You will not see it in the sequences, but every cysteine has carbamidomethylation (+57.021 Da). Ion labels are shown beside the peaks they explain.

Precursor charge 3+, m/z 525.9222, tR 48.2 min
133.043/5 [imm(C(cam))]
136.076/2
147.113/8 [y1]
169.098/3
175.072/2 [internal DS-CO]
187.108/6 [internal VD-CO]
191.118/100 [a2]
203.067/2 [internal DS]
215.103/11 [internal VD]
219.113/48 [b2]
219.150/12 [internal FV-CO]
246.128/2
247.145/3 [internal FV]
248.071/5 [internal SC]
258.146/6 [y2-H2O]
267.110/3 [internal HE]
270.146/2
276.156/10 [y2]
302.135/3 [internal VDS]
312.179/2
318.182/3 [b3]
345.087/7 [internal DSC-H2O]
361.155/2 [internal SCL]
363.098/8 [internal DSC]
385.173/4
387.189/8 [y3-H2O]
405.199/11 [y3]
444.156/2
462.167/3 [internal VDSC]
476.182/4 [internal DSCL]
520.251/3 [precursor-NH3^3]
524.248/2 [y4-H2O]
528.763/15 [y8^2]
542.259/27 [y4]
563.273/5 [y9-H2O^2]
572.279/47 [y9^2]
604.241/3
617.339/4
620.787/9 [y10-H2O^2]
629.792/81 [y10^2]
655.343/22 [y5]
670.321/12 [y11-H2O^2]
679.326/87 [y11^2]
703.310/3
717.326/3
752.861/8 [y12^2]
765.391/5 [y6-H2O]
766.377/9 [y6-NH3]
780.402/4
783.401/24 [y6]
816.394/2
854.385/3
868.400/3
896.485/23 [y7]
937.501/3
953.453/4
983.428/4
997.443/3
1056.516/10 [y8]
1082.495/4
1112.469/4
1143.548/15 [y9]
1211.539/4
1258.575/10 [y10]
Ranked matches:
- AFVDSCLQLHEEK (confident, 99%)
Elemental formula: C68H106N18O23S
Calculated monoisotopic mass: 1574.7399 Da
Mass error: +3.1 ppm
Backbone bonds with an ion: 12 of 12
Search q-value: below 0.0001
Precursor neutral mass: 1574.745 Da
Residues whose order the peaks leave open: none

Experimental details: In terms of species, the sample is from Cricetulus griseus. The sample: strain: CHO-K1GS (non-antibody producing); material: cell pellet; medium: CD FortiCHO with 4 mM L-glutamine; treatment: cycloheximide before harvest; dose: 100 µg/ml for 5 min; time: 96 h (exponential phase). The peptides come from proteins digested with trypsin. Recorded with HCD fragmentation (instrument: Orbitrap Eclipse).